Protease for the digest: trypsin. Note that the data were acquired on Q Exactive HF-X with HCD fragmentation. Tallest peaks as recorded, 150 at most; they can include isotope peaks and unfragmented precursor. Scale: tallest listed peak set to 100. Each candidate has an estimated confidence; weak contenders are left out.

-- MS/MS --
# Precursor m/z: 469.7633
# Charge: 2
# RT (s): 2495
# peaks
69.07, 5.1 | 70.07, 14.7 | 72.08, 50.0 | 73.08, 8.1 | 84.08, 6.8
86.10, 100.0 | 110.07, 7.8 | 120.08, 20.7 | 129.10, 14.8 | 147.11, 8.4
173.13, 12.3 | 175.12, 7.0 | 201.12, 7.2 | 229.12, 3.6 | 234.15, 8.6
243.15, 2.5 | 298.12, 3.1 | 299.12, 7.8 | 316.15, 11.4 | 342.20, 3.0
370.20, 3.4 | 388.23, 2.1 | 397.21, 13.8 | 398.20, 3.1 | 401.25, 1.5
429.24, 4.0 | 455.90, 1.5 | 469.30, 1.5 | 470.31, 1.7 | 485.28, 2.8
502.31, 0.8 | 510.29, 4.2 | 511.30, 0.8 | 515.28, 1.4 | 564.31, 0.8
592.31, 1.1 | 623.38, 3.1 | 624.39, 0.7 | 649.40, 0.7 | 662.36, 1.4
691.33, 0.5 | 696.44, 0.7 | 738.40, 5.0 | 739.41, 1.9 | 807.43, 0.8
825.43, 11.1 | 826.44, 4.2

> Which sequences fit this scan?
ISDLIYSK
P(correct): 99%

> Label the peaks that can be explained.
m/z 84.08: K-NH3 immonium
m/z 86.10: L/I immonium
m/z 129.10: y1-H2O+
m/z 147.11: y1+
m/z 173.13: a2+
m/z 201.12: b2+
m/z 229.12: internal DL
m/z 234.15: y2+
m/z 316.15: b3+
m/z 342.20: internal DLI
m/z 397.21: y3+
m/z 429.24: b4+
m/z 510.29: y4+
m/z 623.38: y5+
m/z 738.40: y6+
m/z 739.41: y6+ iso1
m/z 825.43: y7+
m/z 826.44: y7+ iso1